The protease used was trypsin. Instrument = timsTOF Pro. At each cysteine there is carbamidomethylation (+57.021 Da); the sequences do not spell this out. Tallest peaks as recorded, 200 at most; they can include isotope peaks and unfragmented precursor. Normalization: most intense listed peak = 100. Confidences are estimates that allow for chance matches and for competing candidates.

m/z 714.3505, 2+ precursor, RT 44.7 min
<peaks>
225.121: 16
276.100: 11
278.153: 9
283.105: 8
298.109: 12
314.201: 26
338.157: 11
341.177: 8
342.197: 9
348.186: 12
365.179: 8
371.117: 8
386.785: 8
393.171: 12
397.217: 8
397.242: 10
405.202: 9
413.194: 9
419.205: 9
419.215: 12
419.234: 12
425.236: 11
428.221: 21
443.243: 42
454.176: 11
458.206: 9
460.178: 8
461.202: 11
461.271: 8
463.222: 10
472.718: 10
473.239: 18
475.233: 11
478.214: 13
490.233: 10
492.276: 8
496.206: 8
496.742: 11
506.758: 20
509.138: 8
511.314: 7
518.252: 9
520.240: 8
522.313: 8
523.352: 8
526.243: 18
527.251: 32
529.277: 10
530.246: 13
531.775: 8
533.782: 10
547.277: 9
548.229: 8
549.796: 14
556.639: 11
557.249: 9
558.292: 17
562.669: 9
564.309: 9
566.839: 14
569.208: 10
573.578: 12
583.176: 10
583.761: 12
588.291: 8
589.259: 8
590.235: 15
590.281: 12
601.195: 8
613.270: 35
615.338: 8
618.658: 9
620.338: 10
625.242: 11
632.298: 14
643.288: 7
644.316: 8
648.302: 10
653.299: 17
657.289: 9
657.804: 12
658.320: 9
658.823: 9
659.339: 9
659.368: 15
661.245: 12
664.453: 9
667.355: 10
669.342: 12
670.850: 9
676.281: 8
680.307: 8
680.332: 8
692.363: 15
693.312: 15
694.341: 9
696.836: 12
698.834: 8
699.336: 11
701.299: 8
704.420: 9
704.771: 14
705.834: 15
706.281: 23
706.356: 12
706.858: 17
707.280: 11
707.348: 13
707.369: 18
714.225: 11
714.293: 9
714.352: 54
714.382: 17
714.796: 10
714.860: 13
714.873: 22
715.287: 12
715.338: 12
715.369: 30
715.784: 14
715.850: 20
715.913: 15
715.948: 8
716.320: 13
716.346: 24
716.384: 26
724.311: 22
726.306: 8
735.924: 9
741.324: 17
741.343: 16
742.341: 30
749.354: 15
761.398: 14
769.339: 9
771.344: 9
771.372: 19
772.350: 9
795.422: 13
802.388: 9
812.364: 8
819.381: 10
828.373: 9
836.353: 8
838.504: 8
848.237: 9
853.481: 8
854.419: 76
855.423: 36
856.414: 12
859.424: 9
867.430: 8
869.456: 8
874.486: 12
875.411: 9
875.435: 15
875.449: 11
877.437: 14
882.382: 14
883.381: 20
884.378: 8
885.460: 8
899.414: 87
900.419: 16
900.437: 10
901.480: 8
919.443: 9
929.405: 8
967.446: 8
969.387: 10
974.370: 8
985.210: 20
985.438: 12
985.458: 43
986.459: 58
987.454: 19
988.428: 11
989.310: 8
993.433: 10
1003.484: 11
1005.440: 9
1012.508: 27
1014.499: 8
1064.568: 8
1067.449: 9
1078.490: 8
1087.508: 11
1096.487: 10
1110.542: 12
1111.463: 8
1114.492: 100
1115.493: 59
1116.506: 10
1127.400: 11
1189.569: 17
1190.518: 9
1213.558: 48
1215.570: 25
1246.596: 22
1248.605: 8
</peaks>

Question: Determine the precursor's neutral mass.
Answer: 1426.686 Da, obtained as 2 × (m/z − 1.00728).

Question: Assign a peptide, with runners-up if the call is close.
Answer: TLVEMLQSESYK (99%)

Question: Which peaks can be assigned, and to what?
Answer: 526.243 y4; 613.270 y5 +S; 741.324 y6 +Q; 854.419 y7 +L; 985.458 y8 +M; 1114.492 y9 +E; 1213.558 y10 +V; 314.201 b3 +TLV; 443.243 b4 +E; 724.311 y6-NH3; 967.446 y8-H2O; 1096.487 y9-H2O; 425.236 b4-H2O; 705.834 precursor-NH3 2+; 714.352 precursor 2+; 342.197 int(LVE); 473.239 int(LVEM); 714.860 precursor 2+ 13C; 855.423 y7 13C; 1115.493 y9 13C